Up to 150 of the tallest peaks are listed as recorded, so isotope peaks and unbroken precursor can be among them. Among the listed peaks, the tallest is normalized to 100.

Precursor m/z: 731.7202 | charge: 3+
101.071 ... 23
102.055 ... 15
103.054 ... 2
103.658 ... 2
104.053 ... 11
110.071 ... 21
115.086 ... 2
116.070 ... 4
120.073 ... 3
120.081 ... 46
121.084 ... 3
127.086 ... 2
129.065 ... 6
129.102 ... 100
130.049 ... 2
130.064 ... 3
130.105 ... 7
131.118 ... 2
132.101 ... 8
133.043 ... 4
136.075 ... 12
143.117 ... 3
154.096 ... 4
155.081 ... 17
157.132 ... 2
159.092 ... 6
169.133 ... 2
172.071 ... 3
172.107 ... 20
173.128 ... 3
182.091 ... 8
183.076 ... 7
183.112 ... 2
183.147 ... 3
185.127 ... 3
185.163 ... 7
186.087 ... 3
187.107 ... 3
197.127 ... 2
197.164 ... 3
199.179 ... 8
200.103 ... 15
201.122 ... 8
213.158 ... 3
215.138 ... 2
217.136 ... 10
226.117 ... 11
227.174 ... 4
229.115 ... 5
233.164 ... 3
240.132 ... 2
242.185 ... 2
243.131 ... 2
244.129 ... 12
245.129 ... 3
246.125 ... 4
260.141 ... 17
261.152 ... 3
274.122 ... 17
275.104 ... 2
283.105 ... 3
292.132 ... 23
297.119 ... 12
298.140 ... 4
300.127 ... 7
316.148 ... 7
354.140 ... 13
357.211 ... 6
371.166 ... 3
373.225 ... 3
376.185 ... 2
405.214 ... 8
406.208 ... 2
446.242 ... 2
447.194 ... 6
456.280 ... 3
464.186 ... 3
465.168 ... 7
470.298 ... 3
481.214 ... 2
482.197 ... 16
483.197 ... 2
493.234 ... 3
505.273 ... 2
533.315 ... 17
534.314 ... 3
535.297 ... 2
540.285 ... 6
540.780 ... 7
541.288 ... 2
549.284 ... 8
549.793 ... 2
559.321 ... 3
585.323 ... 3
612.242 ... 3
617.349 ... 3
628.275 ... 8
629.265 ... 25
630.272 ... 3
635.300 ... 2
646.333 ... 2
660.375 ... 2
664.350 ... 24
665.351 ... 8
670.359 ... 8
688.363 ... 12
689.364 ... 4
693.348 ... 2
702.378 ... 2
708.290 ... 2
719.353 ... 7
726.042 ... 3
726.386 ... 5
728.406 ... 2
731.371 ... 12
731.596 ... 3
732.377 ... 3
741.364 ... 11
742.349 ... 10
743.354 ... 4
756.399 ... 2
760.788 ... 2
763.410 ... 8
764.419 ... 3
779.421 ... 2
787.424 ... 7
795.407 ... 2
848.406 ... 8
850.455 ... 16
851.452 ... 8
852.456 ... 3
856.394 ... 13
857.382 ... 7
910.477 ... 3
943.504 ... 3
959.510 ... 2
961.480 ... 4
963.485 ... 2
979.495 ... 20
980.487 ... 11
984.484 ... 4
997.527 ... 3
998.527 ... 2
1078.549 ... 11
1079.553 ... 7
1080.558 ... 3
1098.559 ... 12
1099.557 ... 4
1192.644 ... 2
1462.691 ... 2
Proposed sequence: QANGQFIDKLVESVMKLC[+57.0215]L, probability 0.99
PTMs: carbamidomethylation on C18 | Elemental formula: C96H161N25O29S2 | Monoisotopic mass: 2192.1333 Da | Precursor error: +2.5 ppm | Explained intensity: 59% | Bond coverage: 12 of 18 | Protein match: A-kinase anchor protein 4 (AKAP4, Q5JQC9) | Precursor neutral mass: 2192.139 Da
Explained peaks:
a1: 101.071
immonium E: 102.055
immonium M: 104.053
immonium F: 120.081
immonium F+i: 121.084
y1: 132.101
immonium C(cam): 133.043
int(NG): 172.071
a2: 172.107
b2-18: 182.091
b2-17: 183.076
int(LV-28): 185.163
int(AN): 186.087
int(SV): 187.107
b2: 200.103
int(ID-28): 201.122
int(LV): 213.158
int(ID): 229.115
int(KL): 242.185
int(DK): 244.129
int(MK): 260.141
y2-18: 274.122
y2: 292.132
b3-17: 297.119
int(VES-18): 298.140
int(NGQ): 300.127
int(VES): 316.148
b4-17: 354.140
int(IDK): 357.211
b4: 371.166
int(MKL): 373.225
int(FID): 376.185
y3: 405.214
int(GQFI): 446.242
int(NGQF): 447.194
int(DKLV): 456.280
int(IDKL): 470.298
b5-18: 481.214
b5-17: 482.197
b5-17+i: 483.197
b9-17(2+): 493.234
y4: 533.315
y4+i: 534.314
b10-18(2+): 549.284
b6-18: 628.275
b6-17: 629.265
b6-17+i: 630.272
y11(2+): 660.375
y5: 664.350
y17(3+): 665.351
prec-17(3+): 726.042
b7-18: 741.364
b7-17: 742.349
b7-17+i: 743.354
b14-18(2+): 756.399
y6: 763.410
y6+i: 764.419
y7: 850.455
y7+i: 851.452
y7+2i: 852.456
b8-18: 856.394
b8-17: 857.382
y8-18: 961.480
y8: 979.495
b9-18: 984.484
y17(2+): 997.527
y9: 1078.549
y9+i: 1079.553
y9+2i: 1080.558
b10-17: 1098.559
b10-17+i: 1099.557

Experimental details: Sample from Homo sapiens. Conditions of this sample: material: ejaculated spermatozoa. Spectra were acquired by HCD fragmentation.